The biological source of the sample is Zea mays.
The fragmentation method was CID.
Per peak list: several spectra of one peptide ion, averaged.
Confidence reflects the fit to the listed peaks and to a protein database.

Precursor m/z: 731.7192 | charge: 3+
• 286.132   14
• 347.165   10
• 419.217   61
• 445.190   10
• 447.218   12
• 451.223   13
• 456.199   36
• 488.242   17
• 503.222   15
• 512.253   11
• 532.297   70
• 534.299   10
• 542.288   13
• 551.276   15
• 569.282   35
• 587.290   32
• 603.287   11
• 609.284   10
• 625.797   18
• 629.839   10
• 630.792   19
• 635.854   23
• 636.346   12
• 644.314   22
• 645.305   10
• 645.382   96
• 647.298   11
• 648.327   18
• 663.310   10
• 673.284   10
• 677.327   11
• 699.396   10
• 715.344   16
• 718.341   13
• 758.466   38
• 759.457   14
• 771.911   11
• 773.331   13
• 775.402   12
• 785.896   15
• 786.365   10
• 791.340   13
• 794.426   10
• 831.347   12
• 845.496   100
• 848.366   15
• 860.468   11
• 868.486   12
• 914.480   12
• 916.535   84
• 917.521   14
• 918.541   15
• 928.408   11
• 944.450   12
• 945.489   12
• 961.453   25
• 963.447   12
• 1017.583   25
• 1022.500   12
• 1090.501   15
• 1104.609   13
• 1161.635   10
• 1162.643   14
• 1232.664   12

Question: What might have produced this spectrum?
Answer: ADVSTIGM[Oxidation]GIAGSTASIILGGGTK
Estimated confidence: 0.99
Other candidates: -

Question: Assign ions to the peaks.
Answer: y9 = 845.496, y7 = 645.382, y10 = 916.535, y6 = 532.297, y5 = 419.217, y8 = 758.466, b5-H2O = 456.199, b6-H2O = 569.282, b6 = 587.290, y11 = 1017.583, b10 = 961.453, b7 = 644.314, b9 = 848.366, y13 13C = 1162.643, y8 13C = 759.457, b3 = 286.132, b8-H2O = 773.331, y12 = 1104.609, b8 = 791.340, y14 = 1232.664, y21-H2O^2 = 945.489, y17^2 = 775.402, y19^2 = 860.468, y13 = 1161.635

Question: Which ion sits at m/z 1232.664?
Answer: For m/z 1232.664, the assignment is y14: the last 14 residues (AGSTASIILGGGTK), charge 1+.